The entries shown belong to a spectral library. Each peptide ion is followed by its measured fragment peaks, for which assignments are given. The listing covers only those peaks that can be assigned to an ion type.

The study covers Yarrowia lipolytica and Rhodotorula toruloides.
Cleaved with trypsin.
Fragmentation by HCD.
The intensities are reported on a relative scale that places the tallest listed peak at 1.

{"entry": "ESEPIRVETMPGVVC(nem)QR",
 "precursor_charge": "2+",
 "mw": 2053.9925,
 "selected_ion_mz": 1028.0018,
 "mz_values": [175.118, 514.207, 712.361, 750.369, 855.446, 866.417, 883.440, 940.464, 963.478, 1018.995, 1115.527, 1172.567, 1244.569],
 "intensity_values": [0.071, 0.048, 0.047, 0.040, 0.446, 0.056, 0.143, 0.043, 0.293, 1.000, 0.129, 0.116, 0.076],
 "annotation": ["y1", "y3-NH3", "b6", "y12++", "y14++", "y7-NH3", "y7", "b8", "y16++", "precursor-H2O++", "y9", "b10", "y10"]}
Assignment confidence: 99%